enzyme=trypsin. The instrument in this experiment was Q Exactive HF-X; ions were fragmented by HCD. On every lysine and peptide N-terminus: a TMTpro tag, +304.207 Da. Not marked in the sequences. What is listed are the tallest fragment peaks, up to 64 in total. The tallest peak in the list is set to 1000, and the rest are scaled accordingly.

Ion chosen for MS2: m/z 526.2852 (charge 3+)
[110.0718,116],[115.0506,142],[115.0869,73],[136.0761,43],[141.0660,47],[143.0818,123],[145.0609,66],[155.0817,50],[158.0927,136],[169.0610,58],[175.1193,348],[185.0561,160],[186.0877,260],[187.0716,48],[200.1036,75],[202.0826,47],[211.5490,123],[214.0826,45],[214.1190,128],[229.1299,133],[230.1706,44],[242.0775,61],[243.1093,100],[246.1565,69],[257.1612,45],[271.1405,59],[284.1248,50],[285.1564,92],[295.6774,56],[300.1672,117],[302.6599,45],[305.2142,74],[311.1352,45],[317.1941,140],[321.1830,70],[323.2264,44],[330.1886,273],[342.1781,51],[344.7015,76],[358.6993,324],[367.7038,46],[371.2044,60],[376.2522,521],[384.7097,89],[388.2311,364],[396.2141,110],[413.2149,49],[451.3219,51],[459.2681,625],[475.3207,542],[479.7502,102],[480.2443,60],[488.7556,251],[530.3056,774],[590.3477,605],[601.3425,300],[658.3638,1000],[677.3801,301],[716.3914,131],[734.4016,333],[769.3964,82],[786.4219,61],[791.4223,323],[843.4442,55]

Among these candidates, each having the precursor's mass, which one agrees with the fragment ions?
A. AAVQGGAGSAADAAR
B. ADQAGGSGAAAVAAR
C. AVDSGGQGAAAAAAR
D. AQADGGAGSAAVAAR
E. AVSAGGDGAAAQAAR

(C)
b and y ion matches: 4 for A, 5 for B, 16 for C, 4 for D and 6 for E.

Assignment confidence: very strong
Assignments: internal GG (115.0506); internal AA-CO (115.0869); internal AA (143.0818); internal SG (145.0609); y1-NH3 (158.0927); y1 (175.1193); internal GQ (186.0877); internal GAA (200.1036); internal SGG (202.0826); internal AAA (214.1190); y2-NH3 (229.1299); internal GGQ (243.1093); y2 (246.1565); internal GAAA (271.1405); internal AAAA (285.1564); y3-NH3 (300.1672); tag ion (305.2142); y3 (317.1941); y4-NH3 (371.2044); b1 (376.2522); y4 (388.2311); y5 (459.2681); b2 (475.3207); y6 (530.3056); b3 (590.3477); y7 (601.3425); y8 (658.3638); b4 (677.3801); b5-H2O (716.3914); b5 (734.4016); y9-NH3 (769.3964); y9 (786.4219); b6 (791.4223); y10 (843.4442)